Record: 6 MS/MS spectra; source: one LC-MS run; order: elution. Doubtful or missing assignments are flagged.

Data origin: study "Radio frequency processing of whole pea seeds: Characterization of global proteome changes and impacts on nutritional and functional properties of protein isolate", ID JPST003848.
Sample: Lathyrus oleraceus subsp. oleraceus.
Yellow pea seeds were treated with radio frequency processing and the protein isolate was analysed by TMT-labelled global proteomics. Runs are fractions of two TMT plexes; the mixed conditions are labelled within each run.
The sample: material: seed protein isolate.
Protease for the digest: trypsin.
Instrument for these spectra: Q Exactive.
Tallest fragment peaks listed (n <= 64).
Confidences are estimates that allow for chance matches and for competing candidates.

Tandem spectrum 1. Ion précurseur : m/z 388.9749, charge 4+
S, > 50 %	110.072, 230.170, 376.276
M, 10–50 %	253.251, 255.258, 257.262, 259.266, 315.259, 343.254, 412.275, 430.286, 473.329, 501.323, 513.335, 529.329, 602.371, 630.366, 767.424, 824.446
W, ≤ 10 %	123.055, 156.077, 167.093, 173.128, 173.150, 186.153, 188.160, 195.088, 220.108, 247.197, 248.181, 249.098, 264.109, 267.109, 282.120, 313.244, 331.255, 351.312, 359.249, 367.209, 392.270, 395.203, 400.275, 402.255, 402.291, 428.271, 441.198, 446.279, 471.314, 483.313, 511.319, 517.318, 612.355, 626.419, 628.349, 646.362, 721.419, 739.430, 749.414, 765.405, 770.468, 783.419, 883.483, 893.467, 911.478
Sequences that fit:
1) [TMT6plex]-LSAEHGSLH[Oxidation]K[TMT6plex]: 70%
2) another sequence or form: 30%
Ions assigned:
mz,ion
110.072,immonium H
167.093,int HG-CO
195.088,int HG
230.170,cleaved tag
249.098,int EH-H2O
264.109,int HGS-H2O
267.109,int EH
282.120,int HGS
315.259,a1
343.254,b1
359.249,y1-NH3
376.276,y1
395.203,int HGSL
402.291,a2
412.275,b2-H2O
430.286,b2
473.329,a3
483.313,b3-H2O
501.323,b3
511.319,y2-H2O
529.329,y2
602.371,a4
612.355,b4-H2O
630.366,b4
739.430,a5
749.414,b5-H2O
767.424,b5
824.446,b6
883.483,a7
893.467,b7-H2O
911.478,b7

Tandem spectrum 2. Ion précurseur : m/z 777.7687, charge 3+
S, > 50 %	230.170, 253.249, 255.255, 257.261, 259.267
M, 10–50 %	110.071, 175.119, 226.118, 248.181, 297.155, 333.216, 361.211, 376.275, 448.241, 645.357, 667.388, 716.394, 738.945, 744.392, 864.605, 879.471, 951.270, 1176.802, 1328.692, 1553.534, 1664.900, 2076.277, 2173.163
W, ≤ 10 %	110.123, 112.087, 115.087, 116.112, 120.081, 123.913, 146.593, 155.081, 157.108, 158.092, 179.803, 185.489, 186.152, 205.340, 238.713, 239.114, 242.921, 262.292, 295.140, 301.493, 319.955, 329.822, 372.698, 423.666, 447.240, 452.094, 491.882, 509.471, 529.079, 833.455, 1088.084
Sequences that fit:
1) [TMT6plex]-MSPQAVSPGLVRPDLLHER: 85%
2) another sequence or form: 15%
Formula: C99[13C]4H172N29[15N]O29S | Cleavages seen: 6 of 18 | Organism: Pisum sativum | Order not fixed by the main ion series: P3-A5, V6-R12, P13-D14, L15-E18
Ions assigned:
mz,ion
110.071,immonium H
112.087,immonium R-NH3
157.108,y1-H2O
158.092,y1-NH3
175.119,y1
230.170,cleaved tag
297.155,int PQA
333.216,a1
361.211,b1
448.241,b2
667.388,y5
716.394,a5
744.392,b5
879.471,y7
1664.900,b14

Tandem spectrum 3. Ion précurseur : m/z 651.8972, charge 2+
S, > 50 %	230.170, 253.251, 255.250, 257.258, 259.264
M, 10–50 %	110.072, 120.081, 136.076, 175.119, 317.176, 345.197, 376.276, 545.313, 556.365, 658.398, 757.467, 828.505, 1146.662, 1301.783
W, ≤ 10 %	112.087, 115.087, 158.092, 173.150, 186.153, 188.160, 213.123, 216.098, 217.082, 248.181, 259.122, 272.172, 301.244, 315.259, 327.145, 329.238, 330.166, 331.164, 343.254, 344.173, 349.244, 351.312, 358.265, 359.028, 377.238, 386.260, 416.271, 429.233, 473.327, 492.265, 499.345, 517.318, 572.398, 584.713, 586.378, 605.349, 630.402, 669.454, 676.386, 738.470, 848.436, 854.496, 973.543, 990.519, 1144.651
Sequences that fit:
1) [TMT6plex]-VSEIVAIWR with an M+1 precursor: 99%
Formula: C58[13C]4H101N14[15N]O15 | Cleavages seen: 7 of 8 | Organism: Pisum sativum | Order not fixed by the main ion series: I7-W8
Ions assigned:
mz,ion
112.087,immonium R-NH3
158.092,y1-NH3
175.119,y1
230.170,cleaved tag
301.244,a1
329.238,b1
344.173,y2-NH3
416.271,b2
517.318,a3
545.313,b3
630.402,a4
658.398,b4
757.467,b5
828.505,b6
973.543,y8
1301.783,prec

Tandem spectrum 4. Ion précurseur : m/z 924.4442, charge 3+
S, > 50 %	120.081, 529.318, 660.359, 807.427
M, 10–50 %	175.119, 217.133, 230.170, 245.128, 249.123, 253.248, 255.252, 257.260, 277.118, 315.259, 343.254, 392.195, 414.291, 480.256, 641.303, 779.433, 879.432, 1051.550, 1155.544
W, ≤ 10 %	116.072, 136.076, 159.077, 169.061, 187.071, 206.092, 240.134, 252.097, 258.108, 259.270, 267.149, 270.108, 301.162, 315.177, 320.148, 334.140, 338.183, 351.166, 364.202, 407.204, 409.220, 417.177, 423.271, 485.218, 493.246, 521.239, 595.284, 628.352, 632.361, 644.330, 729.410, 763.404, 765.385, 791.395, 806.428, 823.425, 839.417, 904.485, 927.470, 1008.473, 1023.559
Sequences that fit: no reliable match

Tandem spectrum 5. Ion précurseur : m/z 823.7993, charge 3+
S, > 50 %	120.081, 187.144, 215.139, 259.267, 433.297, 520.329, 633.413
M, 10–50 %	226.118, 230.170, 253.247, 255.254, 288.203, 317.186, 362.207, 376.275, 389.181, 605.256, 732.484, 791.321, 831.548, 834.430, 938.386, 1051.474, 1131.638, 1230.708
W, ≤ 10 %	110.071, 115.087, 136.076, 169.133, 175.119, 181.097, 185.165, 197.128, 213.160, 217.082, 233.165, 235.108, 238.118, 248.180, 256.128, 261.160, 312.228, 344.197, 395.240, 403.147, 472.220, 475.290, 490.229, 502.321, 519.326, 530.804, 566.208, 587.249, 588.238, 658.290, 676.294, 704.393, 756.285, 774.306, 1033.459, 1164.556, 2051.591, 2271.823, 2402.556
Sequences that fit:
1) TLFLPQYTDADFILVVLSGK[TMT6plex]: 45%
2) TIFLPQYTDADFILVVLSGK[TMT6plex]: 45%
I/L variants: identical fragment masses.
Ions assigned for the first candidate:
mz,ion
120.081,immonium F
136.076,immonium Y
185.165,int LV-CO
187.144,a2
197.128,b2-H2O
213.160,int LV
215.139,b2
217.082,int TD
226.118,int PQ
230.170,cleaved tag
233.165,int LF-CO
261.160,int LF
312.228,int LVV
344.197,b3-H2O
362.207,b3
376.275,y1
389.181,int PQY
403.147,int TDAD
433.297,y2
475.290,b4
490.229,int PQYT
502.321,y3-H2O
520.329,y3
605.256,int PQYTD
633.413,y4
676.294,int PQYTDA
732.484,y5
831.548,y6

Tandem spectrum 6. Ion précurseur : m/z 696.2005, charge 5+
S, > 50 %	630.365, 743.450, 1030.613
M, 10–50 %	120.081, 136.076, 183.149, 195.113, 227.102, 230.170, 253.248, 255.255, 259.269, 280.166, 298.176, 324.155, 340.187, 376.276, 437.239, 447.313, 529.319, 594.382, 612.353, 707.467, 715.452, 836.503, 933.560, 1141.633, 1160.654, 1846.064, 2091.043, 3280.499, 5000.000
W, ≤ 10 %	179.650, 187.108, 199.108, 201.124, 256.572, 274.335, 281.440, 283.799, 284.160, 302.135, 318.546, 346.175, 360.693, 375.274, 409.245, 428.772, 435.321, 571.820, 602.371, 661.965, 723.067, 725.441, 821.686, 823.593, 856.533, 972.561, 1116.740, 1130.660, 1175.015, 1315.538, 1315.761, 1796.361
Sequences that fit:
1) [TMT6plex]-IADTILDSTPLSIYSVDSVLLPPELFAK[TMT6plex] with an M+1 precursor: 90%
Formula: C156[13C]8H265N31[15N]2O48 | Cleavages seen: 11 of 27 | Organism: Pisum sativum | Order not fixed by the main ion series: I1-D3, D7-L21
Ions assigned:
mz,ion
120.081,immonium F
136.076,immonium Y
187.108,int SV
195.113,int PP
199.108,int TP
201.124,int LS
227.102,int PE
230.170,cleaved tag
280.166,int PLS-H2O
298.176,int PLS
302.135,int SVD
324.155,int PPE
340.187,int PEL
376.276,y1
437.239,int LPPE
447.313,y2
529.319,b3
594.382,y3
602.371,a4
612.353,b4-H2O
630.365,b4
707.467,y4
715.452,a5
725.441,b5-H2O
743.450,b5
836.503,y5
856.533,b6
933.560,y6
1030.613,y7
1141.633,b9-H2O